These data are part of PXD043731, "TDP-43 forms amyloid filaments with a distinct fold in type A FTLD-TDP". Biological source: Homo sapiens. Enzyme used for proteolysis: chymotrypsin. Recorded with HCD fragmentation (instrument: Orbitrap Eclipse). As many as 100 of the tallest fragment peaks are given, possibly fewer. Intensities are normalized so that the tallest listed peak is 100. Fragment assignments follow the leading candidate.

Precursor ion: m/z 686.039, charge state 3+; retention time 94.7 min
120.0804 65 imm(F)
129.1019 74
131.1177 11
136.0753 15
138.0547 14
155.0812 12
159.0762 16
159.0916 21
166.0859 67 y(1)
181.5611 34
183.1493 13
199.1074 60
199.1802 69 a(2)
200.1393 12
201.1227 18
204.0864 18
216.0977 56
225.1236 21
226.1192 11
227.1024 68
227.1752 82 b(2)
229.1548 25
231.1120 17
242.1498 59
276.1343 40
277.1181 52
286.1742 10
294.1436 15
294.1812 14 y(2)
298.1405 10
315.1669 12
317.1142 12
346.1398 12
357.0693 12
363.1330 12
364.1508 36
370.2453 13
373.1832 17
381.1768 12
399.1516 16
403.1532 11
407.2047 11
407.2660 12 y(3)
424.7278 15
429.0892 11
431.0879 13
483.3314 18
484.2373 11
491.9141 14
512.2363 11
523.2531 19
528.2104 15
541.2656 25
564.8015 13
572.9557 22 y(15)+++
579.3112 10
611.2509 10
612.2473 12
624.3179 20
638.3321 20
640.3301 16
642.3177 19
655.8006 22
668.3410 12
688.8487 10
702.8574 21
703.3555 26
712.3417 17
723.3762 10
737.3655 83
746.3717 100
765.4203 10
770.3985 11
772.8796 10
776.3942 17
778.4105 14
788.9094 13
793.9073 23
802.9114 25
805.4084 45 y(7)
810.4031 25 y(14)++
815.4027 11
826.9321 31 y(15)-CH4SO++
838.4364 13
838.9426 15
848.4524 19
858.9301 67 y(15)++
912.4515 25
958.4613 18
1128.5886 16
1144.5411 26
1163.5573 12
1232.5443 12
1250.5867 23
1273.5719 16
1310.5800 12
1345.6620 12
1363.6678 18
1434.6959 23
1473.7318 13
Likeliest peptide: IILPPEKELAM(+15.99)PGEDLKF, probability 0.85
Monoisotopic mass: 2055.0962 Da; Backbone bonds with an ion: 7 of 17; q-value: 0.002; Precursor neutral mass: 2055.095 Da; Peptide ends: one end was not made by the enzyme